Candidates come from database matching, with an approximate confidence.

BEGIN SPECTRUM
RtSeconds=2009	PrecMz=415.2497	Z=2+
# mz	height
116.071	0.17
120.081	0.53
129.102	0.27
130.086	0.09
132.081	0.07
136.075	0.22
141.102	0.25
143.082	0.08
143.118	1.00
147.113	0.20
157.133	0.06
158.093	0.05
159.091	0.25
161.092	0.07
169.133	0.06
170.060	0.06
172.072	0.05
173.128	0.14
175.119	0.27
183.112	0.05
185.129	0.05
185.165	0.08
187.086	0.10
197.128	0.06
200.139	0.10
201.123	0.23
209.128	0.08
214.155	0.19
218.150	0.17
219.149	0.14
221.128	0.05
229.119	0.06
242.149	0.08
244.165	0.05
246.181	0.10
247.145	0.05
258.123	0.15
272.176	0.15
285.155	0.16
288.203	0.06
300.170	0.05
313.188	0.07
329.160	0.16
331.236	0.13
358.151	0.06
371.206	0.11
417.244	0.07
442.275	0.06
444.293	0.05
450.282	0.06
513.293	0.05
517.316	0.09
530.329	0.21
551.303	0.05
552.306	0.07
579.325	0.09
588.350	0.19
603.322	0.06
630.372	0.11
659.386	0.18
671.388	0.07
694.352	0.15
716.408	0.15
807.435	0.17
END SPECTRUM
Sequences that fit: {"(+57.02)-LAAWLAK": "70%"}
Marked peaks:
mz,ion
129.102,y1-H2O
130.086,y1-NH3
143.118,a1
147.113,y1
159.091,imm(W)
200.139,y2-H2O
201.123,y2-NH3
214.155,a2
218.150,y2
242.149,b2
313.188,b3
329.160,internal AAW
331.236,y3
371.206,internal AWL
517.316,y4
588.350,y5
659.386,y6

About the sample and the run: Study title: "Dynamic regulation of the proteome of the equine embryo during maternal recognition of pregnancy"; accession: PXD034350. Organism: Equus caballus. Digestion was done with trypsin. Fragmentation: HCD; instrument: Q Exactive HF.